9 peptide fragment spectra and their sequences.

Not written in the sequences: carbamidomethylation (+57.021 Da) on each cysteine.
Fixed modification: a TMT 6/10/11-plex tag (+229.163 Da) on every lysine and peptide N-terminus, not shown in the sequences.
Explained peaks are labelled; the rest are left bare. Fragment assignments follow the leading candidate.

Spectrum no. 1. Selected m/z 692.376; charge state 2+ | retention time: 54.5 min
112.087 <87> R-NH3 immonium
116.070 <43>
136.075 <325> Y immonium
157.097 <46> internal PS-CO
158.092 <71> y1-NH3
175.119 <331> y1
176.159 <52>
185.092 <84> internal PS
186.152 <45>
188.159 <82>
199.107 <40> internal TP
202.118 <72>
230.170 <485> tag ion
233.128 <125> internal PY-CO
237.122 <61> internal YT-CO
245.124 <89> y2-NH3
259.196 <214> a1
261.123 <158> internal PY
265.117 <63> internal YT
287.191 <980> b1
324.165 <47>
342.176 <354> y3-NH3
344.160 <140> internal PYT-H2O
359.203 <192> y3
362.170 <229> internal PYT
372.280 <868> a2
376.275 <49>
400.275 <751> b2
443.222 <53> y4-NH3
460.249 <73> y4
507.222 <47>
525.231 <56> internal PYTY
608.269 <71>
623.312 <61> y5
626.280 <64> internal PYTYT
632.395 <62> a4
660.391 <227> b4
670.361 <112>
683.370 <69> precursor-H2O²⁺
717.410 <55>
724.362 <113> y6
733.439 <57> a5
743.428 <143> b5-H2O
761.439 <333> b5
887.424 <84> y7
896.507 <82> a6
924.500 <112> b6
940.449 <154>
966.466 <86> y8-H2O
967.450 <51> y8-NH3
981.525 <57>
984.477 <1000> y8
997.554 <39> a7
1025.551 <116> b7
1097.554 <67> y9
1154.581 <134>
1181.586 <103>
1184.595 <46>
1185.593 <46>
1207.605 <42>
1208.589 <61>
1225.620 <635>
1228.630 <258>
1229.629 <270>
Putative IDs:
- GIPYTYTPSR	very strong
Mods: only the fixed ones | Formula: C61[13C]4H99N14[15N]O18 | Calculated monoisotopic mass: 1382.7397 Da | Neutral mass: 1382.737 Da | Order not fixed by the main ion series: P8-S9

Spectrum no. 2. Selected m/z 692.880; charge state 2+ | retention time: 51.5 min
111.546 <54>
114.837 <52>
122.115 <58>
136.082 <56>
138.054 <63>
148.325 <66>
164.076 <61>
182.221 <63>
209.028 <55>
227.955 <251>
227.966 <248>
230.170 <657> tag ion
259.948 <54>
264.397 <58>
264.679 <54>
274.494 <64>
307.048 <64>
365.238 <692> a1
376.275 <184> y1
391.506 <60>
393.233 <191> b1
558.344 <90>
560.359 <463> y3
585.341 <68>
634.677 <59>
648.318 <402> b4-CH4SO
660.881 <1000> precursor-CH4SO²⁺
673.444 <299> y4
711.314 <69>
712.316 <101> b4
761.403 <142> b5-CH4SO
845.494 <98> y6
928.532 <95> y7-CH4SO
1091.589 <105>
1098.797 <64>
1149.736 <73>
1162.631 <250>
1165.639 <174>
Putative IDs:
- YM[+15.9949]GDLPSK	very strong
Mods: oxidation on M2 | Formula: C56[13C]8H103N11[15N]2O18S | Calculated monoisotopic mass: 1383.7474 Da | Neutral mass: 1383.745 Da | Order not fixed by the main ion series: G3-D4, P6-S7

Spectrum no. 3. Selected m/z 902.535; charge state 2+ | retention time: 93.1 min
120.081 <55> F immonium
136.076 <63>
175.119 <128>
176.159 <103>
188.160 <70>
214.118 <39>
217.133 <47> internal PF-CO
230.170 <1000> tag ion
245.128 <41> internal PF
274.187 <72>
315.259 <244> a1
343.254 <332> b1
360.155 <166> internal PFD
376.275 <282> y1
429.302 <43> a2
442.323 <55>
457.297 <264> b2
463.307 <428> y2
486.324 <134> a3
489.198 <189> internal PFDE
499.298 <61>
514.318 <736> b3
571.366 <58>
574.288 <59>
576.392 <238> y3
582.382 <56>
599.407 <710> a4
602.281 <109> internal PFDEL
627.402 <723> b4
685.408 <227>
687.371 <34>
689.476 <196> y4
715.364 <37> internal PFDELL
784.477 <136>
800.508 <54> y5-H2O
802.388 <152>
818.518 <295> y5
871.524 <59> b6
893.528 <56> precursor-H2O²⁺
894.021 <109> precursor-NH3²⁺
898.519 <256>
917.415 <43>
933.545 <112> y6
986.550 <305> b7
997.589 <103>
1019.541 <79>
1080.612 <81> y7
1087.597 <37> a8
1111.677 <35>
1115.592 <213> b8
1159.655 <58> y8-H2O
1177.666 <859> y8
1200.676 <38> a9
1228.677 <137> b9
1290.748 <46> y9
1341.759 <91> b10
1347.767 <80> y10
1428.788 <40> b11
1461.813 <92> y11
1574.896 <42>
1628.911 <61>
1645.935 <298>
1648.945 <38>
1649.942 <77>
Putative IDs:
- LNGLPFDELLSK	very strong
Mods: only the fixed ones | Formula: C78[13C]8H140N16[15N]2O23 | Calculated monoisotopic mass: 1803.0548 Da | Neutral mass: 1803.055 Da | Order not fixed by the main ion series: none

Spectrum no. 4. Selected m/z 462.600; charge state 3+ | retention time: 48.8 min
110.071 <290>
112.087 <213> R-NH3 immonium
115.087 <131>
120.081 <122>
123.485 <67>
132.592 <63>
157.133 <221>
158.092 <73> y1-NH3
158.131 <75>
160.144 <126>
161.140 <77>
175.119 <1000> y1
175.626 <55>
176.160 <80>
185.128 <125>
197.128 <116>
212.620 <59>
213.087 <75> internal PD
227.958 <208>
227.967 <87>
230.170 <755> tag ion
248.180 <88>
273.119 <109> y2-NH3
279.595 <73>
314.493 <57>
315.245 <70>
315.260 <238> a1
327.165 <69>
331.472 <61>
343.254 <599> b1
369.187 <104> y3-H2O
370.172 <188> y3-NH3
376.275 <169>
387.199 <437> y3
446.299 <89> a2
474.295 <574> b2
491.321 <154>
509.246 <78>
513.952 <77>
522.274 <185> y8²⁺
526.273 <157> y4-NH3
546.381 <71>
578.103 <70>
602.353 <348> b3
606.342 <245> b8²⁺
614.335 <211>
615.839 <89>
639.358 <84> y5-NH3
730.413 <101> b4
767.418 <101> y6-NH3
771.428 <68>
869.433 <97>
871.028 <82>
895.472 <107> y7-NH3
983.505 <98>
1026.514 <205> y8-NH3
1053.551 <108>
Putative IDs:
- IMQQIRPDR	very strong
Mods: only the fixed ones | Formula: C56[13C]4H105N18[15N]O16S | Calculated monoisotopic mass: 1384.7812 Da | Neutral mass: 1384.778 Da | Order not fixed by the main ion series: I5-R6, P7-D8

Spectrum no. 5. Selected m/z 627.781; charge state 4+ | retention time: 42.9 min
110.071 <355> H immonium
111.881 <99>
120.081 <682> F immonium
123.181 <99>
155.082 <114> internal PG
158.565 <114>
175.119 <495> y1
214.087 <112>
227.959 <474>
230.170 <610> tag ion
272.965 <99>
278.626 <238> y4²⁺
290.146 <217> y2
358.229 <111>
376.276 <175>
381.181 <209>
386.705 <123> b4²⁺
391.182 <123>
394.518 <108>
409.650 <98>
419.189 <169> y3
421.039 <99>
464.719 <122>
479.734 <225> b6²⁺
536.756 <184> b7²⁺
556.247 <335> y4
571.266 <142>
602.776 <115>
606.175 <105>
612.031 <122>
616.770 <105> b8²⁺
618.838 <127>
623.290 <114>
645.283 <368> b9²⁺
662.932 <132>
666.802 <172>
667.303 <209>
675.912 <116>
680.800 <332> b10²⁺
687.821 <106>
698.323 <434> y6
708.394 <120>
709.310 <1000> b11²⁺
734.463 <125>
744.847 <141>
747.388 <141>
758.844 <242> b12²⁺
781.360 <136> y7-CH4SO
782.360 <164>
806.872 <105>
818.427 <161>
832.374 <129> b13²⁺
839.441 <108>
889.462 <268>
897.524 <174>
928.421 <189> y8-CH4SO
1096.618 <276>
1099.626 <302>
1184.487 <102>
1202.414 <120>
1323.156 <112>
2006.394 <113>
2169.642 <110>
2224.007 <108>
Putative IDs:
- RECPGENCGAGVFM[+15.9949]AAHEDR	very strong
Mods: oxidation on M14 | Formula: C98[13C]4H159N32[15N]O35S3 | Calculated monoisotopic mass: 2507.0943 Da | Neutral mass: 2507.095 Da | Order not fixed by the main ion series: R1-P4, G5-E6

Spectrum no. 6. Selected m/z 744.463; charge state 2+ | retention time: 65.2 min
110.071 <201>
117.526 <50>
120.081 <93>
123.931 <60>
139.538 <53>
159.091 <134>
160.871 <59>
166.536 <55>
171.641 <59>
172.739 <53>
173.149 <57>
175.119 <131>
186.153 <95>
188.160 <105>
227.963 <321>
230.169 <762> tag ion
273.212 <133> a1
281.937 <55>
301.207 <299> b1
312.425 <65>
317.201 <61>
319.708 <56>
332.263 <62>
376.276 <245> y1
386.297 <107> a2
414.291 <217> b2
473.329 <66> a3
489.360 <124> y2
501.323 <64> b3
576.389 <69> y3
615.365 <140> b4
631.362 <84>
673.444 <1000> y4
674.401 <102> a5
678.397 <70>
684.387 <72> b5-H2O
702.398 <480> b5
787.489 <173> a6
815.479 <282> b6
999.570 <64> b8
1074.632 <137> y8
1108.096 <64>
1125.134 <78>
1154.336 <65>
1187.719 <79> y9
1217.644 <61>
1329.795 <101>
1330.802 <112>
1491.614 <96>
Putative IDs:
- ALSNSIPSLK	very strong
Mods: only the fixed ones | Formula: C61[13C]8H120N14[15N]2O19 | Calculated monoisotopic mass: 1486.9125 Da | Neutral mass: 1486.911 Da | Order not fixed by the main ion series: none

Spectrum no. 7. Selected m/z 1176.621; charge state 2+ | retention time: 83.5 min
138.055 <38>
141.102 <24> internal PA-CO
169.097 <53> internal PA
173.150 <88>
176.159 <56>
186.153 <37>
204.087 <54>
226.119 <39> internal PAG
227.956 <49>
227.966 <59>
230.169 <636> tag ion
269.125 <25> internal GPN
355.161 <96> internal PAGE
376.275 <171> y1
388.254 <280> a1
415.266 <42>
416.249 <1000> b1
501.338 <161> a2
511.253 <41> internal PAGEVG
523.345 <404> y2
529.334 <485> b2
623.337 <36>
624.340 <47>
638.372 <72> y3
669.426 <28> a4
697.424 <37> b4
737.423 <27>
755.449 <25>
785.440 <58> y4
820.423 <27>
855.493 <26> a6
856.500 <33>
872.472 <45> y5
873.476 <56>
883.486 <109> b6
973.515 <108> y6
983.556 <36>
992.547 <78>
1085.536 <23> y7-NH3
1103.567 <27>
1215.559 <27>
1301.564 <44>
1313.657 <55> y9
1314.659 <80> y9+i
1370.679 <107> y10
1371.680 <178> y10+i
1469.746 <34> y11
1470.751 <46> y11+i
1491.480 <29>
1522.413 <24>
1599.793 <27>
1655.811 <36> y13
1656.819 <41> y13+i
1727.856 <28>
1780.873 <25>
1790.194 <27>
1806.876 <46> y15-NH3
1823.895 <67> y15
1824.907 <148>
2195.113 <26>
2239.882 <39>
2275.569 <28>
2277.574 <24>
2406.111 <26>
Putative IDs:
- WIPAGEVGPNETSFDFK	very strong
Mods: only the fixed ones | Formula: C104[13C]8H164N22[15N]2O31 | Calculated monoisotopic mass: 2351.2203 Da | Neutral mass: 2351.227 Da | Order not fixed by the main ion series: P3-A4, G5-E6, P9-E11

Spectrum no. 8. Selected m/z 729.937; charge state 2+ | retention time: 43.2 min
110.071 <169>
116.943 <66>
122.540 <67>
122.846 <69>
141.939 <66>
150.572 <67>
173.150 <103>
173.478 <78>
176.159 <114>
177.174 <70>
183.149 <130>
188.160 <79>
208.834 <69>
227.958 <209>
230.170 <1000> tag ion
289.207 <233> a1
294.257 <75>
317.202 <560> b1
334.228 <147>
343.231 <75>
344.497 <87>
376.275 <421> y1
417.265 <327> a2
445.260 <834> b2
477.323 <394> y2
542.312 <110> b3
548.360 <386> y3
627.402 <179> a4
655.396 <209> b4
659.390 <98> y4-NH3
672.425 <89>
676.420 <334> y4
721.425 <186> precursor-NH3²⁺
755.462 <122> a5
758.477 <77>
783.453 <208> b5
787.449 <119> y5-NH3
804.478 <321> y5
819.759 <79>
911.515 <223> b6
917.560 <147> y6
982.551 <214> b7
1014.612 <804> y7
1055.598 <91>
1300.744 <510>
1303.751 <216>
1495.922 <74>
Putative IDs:
- SQPLQQATK	very strong
Mods: only the fixed ones | Formula: C58[13C]8H113N15[15N]2O19 | Calculated monoisotopic mass: 1457.8608 Da | Neutral mass: 1457.859 Da | Order not fixed by the main ion series: none

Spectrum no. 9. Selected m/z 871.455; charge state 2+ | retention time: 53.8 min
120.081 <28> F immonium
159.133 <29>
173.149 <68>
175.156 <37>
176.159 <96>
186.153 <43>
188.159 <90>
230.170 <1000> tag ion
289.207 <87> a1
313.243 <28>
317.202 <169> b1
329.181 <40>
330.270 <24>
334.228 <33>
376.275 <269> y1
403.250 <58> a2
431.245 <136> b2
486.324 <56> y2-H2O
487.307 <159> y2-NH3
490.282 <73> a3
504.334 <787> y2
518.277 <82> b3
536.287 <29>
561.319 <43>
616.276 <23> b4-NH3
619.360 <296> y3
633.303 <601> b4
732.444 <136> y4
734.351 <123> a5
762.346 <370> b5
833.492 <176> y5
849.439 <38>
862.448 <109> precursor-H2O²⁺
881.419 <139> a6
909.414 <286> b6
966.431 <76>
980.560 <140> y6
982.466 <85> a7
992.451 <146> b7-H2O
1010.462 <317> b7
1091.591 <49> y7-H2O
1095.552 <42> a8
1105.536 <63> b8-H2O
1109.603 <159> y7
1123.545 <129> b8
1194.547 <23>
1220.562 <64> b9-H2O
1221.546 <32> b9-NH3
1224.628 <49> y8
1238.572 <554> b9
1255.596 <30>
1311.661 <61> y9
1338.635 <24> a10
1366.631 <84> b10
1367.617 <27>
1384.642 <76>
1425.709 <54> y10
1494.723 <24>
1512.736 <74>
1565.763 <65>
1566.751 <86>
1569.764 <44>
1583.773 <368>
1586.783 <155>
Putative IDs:
- SNSDEFTIDQK	very strong
Mods: only the fixed ones | Formula: C69[13C]8H122N16[15N]2O27 | Calculated monoisotopic mass: 1740.8936 Da | Neutral mass: 1740.895 Da | Order not fixed by the main ion series: none

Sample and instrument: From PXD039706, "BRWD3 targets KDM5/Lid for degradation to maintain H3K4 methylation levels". The sample analysed here came from Drosophila melanogaster. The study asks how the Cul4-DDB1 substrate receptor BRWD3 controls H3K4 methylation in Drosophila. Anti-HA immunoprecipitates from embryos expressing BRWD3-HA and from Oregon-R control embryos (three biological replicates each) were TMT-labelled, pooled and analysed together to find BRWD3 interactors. Sample conditions: material: embryos; time: 18-24 h after egg laying; extract: anti-HA immunoprecipitation; mixed conditions: BRWD3-HA IP and Oregon-R control IP, 3 replicates each. Digestion enzyme: trypsin. Acquisition details: instrument Orbitrap Fusion, fragmentation HCD.